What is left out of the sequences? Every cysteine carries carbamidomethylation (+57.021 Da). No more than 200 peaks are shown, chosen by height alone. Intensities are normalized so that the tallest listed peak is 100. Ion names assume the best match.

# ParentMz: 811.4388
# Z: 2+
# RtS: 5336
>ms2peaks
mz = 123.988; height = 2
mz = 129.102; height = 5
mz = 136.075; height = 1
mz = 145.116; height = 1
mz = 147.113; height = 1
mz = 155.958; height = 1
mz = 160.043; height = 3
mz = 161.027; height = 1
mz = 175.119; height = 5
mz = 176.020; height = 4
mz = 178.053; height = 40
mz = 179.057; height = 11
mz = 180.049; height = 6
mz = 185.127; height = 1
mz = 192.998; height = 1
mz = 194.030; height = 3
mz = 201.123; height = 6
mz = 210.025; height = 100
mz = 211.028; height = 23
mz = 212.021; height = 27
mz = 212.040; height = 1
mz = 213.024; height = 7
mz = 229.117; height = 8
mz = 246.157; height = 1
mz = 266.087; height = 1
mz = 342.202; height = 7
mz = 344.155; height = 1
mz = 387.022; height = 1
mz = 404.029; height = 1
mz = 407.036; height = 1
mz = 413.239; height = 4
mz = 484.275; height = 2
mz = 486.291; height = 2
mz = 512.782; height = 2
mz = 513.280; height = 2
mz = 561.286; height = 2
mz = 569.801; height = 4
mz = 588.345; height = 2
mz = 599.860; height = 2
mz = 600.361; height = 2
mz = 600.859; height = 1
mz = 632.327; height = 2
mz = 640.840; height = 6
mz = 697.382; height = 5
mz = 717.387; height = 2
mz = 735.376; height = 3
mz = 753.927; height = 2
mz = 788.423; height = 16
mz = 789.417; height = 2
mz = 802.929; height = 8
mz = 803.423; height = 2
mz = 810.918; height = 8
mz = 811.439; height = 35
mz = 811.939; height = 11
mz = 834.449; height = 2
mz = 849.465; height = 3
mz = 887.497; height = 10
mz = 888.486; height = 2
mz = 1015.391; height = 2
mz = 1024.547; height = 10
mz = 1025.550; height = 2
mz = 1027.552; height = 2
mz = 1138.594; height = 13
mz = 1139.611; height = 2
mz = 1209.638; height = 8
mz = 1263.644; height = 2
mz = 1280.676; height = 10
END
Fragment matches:
  175.119 y1
  201.123 a2
  229.117 b2
  246.157 y2
  342.202 b3
  413.239 b4
  484.275 b5
  512.782 y9++
  513.280 y9++ 13C
  561.286 y10-NH3++
  569.801 y10++
  588.345 y5
  632.327 b12++
  640.840 y12++
  697.382 y13++
  717.387 y6
  735.376 b7
  753.927 y14++
  788.423 y7
  802.929 parent-NH3++
  803.423 parent-NH3++ 13C
  811.439 parent++
  811.939 parent++ 13C
  834.449 b8
  887.497 y8
  1024.547 y9
  1025.550 y9 13C
  1138.594 y10
  1209.638 y11
  1263.644 b12
  1280.676 y12
Interpretation: DLIAANHVAEQTIAR
ID confidence: 99%
PTMs: none
Chemical formula: C69H116N22O23
Calculated mass: 1620.8584 Da
Error: +2.9 ppm
Source protein: Protein cueball (cue, Q95RU0)
Position in protein: 91-105
Taxon: Drosophila melanogaster
Measured neutral mass: 1620.863 Da
Order not shown by the fragments: Q11-T12

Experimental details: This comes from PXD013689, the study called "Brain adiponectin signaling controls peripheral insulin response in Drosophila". Material from Drosophila melanogaster was analysed. Sample conditions: material: whole larvae lysate; extract: anti-Myc immunoprecipitation. Enzymatic digestion was performed using trypsin. Data were collected on Q Exactive.